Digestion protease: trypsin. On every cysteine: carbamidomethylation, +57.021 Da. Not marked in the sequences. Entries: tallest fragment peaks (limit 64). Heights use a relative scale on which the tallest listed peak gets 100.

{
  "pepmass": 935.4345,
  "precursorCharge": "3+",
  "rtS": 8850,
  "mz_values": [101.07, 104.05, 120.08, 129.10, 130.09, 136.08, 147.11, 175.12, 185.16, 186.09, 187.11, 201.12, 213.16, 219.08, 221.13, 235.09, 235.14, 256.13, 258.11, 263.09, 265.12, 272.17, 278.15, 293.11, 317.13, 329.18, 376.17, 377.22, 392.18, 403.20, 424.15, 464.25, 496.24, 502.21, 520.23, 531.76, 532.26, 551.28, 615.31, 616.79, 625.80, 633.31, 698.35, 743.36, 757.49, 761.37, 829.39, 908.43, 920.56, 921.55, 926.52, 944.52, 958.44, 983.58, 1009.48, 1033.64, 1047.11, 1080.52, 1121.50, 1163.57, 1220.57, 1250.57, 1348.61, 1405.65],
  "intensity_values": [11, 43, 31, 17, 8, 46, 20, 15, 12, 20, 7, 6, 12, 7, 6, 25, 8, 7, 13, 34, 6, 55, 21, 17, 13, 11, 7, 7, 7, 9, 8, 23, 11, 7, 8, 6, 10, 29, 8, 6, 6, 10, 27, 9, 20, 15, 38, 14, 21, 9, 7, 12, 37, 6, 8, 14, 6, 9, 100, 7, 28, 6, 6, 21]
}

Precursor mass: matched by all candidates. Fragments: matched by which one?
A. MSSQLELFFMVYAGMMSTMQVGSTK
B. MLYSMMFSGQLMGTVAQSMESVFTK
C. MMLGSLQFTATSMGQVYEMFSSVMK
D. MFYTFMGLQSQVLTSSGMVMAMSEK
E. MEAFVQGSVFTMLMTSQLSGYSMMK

(C)
Totals of matched b and y ions: 2 for A, 1 for B, 20 for C, 1 for D and 4 for E.

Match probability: 0.99
Explained peaks:
ion	m/z
y1 +K	147.11
y2 +M	278.15
y3 +V	377.22
y4 +S	464.25
y5 +S	551.28
y6 +F	698.35
y7 +M	829.39
y8 +E	958.44
y9 +Y	1121.50
y10 +V	1220.57
y11 +Q	1348.61
y12 +G	1405.65
b2 +MM	263.09
b3 +L	376.17
b5 +GS	520.23
b6 +L	633.31
b7 +Q	761.37
b8 +F	908.43
b9 +T	1009.48
b10 +A	1080.52
y1-H2O	129.10
y1-NH3	130.09
b5-H2O	502.21
b6-H2O	615.31
b7-H2O	743.36
b11-H2O	1163.57
a2	235.09
GQ internal	186.09
SV internal	187.11
SL internal	201.12
SM internal	219.08
YE-CO internal	265.12
YE internal	293.11
MGQ internal	317.13
SLQ internal	329.18
VYE internal	392.18
YEM internal	424.15
immonium Q	101.07
immonium M	104.05
immonium F	120.08
immonium Y	136.08